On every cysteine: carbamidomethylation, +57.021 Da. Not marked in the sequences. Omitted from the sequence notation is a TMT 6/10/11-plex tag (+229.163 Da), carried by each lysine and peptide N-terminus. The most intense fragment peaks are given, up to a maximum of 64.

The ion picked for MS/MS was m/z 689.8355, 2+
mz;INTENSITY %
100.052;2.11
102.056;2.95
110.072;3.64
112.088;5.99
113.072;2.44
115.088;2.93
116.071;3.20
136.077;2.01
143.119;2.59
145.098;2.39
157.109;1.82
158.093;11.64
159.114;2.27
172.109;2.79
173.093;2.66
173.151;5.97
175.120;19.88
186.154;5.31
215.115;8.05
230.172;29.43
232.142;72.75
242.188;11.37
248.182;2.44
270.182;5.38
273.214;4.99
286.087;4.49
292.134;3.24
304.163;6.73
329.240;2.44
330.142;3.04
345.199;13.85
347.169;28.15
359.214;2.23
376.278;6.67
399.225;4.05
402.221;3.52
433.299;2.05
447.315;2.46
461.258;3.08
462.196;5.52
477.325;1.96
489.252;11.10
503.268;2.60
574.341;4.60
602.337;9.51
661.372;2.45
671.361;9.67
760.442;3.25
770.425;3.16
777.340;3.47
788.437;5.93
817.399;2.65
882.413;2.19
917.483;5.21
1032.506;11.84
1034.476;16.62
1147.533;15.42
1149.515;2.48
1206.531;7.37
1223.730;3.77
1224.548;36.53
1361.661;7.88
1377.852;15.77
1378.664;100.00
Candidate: DGSLSVEDDGR
Conf.: confident
Calculated monoisotopic mass: 1377.6575 Da
Error: -0.8 ppm
Intensity explained: 69%
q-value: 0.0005
Protein's organism: Cupriavidus necator
Neutral mass: 1377.656 Da
Marked peaks: 175.12 -> y1; 232.14 -> y2; 347.17 -> y3; 462.20 -> y4; 777.34 -> y7; 1034.48 -> y10; 345.20 -> b1; 402.22 -> b2; 489.25 -> b3; 602.34 -> b4; 788.44 -> b6; 917.48 -> b7; 1032.51 -> b8; 1147.53 -> b9; 157.11 -> y1-H2O; 158.09 -> y1-NH3; 215.12 -> y2-NH3; 330.14 -> y3-NH3; 671.36 -> b5-H2O; 770.43 -> b6-H2O; 461.26 -> a3; 574.34 -> a4; 760.44 -> a6; 1378.66 -> parent; 102.06 -> immonium E; 112.09 -> immonium R-NH3; 230.17 -> whole tag

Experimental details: The specimen is from Cupriavidus necator H16. Enzymatic digestion was performed using trypsin. Instrument for these spectra: Q Exactive. Fragment m/z values are singly charged equivalents where a charge could be assigned, and as recorded otherwise.